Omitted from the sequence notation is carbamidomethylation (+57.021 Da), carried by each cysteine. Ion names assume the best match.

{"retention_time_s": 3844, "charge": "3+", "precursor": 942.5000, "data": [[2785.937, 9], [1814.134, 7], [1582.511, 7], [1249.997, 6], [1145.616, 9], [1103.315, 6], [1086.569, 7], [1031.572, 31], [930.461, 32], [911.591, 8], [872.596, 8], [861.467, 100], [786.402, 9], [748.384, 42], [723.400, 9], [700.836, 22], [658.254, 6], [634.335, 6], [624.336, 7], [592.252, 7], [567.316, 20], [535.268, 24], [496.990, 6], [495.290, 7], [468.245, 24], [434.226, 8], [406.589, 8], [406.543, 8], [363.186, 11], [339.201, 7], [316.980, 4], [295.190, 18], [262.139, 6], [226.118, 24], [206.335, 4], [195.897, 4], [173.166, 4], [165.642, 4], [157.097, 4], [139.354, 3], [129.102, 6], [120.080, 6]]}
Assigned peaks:
120.080: Imm-F
129.102: y1-H2O
157.097: int(GV)
226.118: int(PQ)
262.139: y2
339.201: int(PQI)
363.186: y3
434.226: y4
468.245: int(PQIE)
535.268: y5
567.316: int(PQIEV)
634.335: y6
748.384: y7
861.467: y8
1031.572: y10
1145.616: y11
Assignment: [Acetyl]-PRGVPQIEVTFDIDANGILNVTATDK - fairly confident, 90%
Mods: acetylation on the N-terminus; Calculated mass: 2824.4607 Da; Mass error: +6.2 ppm

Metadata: In terms of species, the sample is from Homo sapiens. Peptide fragmentation: HCD.